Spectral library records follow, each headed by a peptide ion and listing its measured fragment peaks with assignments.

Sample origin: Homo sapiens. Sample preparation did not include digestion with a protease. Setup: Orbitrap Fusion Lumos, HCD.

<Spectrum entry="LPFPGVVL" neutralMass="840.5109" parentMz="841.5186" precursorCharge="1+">
<data>
<ion mz="110.071" intensity="14"/>
<ion mz="115.086" intensity="7"/>
<ion mz="120.081" intensity="31" assignment="imm. F"/>
<ion mz="129.102" intensity="27"/>
<ion mz="136.076" intensity="12"/>
<ion mz="155.082" intensity="27"/>
<ion mz="171.076" intensity="10"/>
<ion mz="178.219" intensity="15"/>
<ion mz="183.149" intensity="21" assignment="a2"/>
<ion mz="211.144" intensity="36" assignment="b2"/>
<ion mz="217.134" intensity="8"/>
<ion mz="226.155" intensity="21"/>
<ion mz="245.128" intensity="16"/>
<ion mz="254.150" intensity="86" assignment="int. PGV"/>
<ion mz="302.150" intensity="7" assignment="int. FPG"/>
<ion mz="325.223" intensity="40"/>
<ion mz="336.256" intensity="10"/>
<ion mz="340.202" intensity="9"/>
<ion mz="353.218" intensity="69" assignment="int. PGVV"/>
<ion mz="358.213" intensity="14" assignment="b3"/>
<ion mz="367.234" intensity="17"/>
<ion mz="373.222" intensity="13"/>
<ion mz="399.201" intensity="8" assignment="int. PFPG"/>
<ion mz="401.219" intensity="11" assignment="int. FPGV"/>
<ion mz="412.260" intensity="6"/>
<ion mz="455.266" intensity="8" assignment="b4"/>
<ion mz="466.304" intensity="12"/>
<ion mz="470.275" intensity="11"/>
<ion mz="484.313" intensity="100" assignment="y5"/>
<ion mz="498.271" intensity="18" assignment="int. PFPGV"/>
<ion mz="512.288" intensity="8" assignment="b5"/>
<ion mz="550.132" intensity="6"/>
<ion mz="583.358" intensity="23" assignment="a6"/>
<ion mz="597.341" intensity="12" assignment="int. PFPGVV"/>
<ion mz="611.304" intensity="8"/>
<ion mz="611.355" intensity="31" assignment="b6"/>
<ion mz="631.382" intensity="16" assignment="y6"/>
<ion mz="710.423" intensity="22" assignment="b7"/>
<ion mz="728.434" intensity="15" assignment="y7"/>
<ion mz="756.858" intensity="7"/>
</data>
</Spectrum>
Probability: 0.98